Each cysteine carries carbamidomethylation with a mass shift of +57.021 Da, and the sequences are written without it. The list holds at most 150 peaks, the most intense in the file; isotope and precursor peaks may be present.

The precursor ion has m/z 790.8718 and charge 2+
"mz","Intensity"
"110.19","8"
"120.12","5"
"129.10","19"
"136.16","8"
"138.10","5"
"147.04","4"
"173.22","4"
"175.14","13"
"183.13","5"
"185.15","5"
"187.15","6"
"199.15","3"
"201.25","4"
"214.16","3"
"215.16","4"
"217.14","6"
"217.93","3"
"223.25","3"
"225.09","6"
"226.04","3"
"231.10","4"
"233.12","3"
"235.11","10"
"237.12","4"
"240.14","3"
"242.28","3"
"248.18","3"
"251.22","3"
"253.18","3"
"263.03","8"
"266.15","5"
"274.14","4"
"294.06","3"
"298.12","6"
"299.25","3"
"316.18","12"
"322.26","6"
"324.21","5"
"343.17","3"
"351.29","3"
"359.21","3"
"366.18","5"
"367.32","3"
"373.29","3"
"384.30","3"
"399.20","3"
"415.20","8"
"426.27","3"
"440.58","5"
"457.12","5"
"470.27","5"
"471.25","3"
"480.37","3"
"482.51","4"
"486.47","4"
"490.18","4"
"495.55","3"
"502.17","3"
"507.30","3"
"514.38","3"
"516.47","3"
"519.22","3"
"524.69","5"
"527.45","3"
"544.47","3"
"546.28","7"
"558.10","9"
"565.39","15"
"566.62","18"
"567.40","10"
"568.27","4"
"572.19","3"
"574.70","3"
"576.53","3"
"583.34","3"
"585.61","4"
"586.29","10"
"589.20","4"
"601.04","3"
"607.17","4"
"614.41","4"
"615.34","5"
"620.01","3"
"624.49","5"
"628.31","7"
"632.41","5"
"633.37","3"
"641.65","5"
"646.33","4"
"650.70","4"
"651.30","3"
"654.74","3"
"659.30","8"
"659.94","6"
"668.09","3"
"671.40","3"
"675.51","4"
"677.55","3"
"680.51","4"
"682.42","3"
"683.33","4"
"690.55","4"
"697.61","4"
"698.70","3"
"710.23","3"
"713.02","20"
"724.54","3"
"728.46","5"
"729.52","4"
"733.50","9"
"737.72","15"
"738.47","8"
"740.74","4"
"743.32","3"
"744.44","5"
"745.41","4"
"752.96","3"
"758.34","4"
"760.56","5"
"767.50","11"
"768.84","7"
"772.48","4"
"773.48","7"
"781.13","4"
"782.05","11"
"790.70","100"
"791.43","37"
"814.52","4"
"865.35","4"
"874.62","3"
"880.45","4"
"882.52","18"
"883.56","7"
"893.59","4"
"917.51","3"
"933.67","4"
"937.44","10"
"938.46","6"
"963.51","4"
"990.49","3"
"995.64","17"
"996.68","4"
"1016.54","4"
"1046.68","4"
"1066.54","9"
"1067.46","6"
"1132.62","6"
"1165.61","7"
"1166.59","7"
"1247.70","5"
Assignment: DFADHLDSDYKVR
Estimated probability: 0.99
Chemical formula: C69H101N19O24
Calculated monoisotopic mass: 1579.7267 Da
From protein: Small ribosomal subunit protein uS3 (rpsC, P57585)
Residues: 28-40
Observed mass: 1579.729 Da
Order not fixed by the main ion series: Y10-K11
Annotation: 110.19 H immonium | 120.12 F immonium | 136.16 Y immonium | 175.14 y1 | 235.11 a2 | 263.03 b2 | 274.14 y2 | 316.18 b3-H2O | 565.39 y4 | 586.29 b5 | 624.49 y10^2 | 659.94 y11^2 | 680.51 y5 | 733.50 y12^2 | 767.50 y6 | 782.05 precursor-H2O^2 | 882.52 y7 | 995.64 y8 | 996.68 y8 iso1 | 1016.54 b9 | 1132.62 y9 | 1247.70 y10

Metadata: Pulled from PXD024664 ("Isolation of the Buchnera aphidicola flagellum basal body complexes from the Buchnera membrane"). In terms of species, the sample is from Buchnera aphidicola str. APS (Acyrthosiphon pisum). Buchnera cells isolated from pea aphids, lysed (lysozyme, EDTA, Triton, DNase), pH 10, 5000g spins, 30,000g pellet in TET buffer; SDS-PAGE bands excised; C18 nanoLC-MS/MS on Orbitrap Fusion, HCD; SEQUEST/Proteome Discoverer. Sample details: strain: APS (symbiont of Acyrthosiphon pisum); material: Buchnera cells isolated from pea aphids; host: Acyrthosiphon pisum line LSR1, 4th instar. Digest: trypsin. The spectra were recorded on Orbitrap Fusion. Expect fragment mass errors of up to 0.5 m/z.